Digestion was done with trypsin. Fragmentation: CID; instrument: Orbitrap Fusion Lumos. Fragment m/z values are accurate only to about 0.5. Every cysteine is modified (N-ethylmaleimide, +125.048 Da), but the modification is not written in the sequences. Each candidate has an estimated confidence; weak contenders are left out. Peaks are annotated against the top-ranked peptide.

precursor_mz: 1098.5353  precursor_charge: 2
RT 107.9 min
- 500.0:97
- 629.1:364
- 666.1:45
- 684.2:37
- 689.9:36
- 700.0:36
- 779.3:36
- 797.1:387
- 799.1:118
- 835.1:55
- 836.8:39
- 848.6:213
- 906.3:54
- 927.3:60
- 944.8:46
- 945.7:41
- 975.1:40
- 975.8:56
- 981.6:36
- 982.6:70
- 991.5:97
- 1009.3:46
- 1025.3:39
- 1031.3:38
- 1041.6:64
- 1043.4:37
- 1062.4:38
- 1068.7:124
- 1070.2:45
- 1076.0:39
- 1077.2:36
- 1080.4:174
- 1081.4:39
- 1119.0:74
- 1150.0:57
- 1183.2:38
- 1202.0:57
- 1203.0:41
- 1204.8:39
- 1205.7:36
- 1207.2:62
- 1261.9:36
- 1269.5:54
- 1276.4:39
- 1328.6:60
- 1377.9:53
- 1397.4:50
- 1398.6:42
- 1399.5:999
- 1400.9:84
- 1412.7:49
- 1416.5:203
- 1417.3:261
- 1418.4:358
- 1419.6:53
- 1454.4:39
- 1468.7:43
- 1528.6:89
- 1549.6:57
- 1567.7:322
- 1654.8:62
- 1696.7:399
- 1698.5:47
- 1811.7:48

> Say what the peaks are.
500.0 is b5, 629.1 is y5, 779.3 is b8-H2O, 797.1 is b8, 799.1 is y7, 848.6 is y14 2+, 906.3 is y15 2+, 927.3 is y8, 991.5 is y17 2+, 1269.5 is b11, 1397.4 is b12, 1399.5 is y11, 1454.4 is b13, 1528.6 is y12, 1549.6 is b14-H2O, 1567.7 is b14, 1696.7 is y14, 1811.7 is y15

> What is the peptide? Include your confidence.
ITGLDPAEPCFQGLPEEVR
Confidence: 99%
Also possible: none

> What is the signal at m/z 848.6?
The identity of the m/z 848.6 peak is y14 2+: the last 14 residues (PAEPCFQGLPEEVR), charge 2+.